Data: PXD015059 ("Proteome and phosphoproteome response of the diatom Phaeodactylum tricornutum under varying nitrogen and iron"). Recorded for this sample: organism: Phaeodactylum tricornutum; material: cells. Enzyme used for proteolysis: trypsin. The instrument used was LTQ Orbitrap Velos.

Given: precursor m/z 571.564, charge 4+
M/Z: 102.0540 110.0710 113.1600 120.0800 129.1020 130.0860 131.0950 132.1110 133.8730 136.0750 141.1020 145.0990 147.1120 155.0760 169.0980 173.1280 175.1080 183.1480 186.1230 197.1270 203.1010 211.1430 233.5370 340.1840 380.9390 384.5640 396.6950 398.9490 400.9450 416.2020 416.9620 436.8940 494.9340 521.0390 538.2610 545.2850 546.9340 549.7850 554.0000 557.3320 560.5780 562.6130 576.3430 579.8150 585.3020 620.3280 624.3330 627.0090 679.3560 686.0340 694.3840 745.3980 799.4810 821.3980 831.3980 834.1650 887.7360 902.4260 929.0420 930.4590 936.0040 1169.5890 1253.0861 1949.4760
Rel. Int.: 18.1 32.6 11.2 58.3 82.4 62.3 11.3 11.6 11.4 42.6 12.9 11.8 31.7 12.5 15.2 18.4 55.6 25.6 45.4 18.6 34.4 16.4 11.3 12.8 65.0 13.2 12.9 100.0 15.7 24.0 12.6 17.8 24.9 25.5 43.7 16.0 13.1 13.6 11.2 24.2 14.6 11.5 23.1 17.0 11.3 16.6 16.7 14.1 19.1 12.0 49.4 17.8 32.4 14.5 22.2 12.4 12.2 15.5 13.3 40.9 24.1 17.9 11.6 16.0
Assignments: y1 +K (147.11), y3++ +VV (173.13), y5 +PD (557.33), y7 +NK (799.48), y11++ (576.34), y11+++ (384.56), y17++ (936.00), y17+++ (624.33), y19+++ +PL (694.38), y19++++ (521.04), b2 +TT (203.10), y1-H2O (129.10), y1-NH3 (130.09), a2 (175.11), F immonium (120.08)
Sequence: TTPLFSRDDVPAALNKPDVVK - probable, 90%
Calculated mass: 2282.2270 Da | Backbone bonds with an ion: 7 of 20 | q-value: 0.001 | Order not shown by the fragments: P3-L4, F5-V10, P11-L14, N15-K16, P17-D18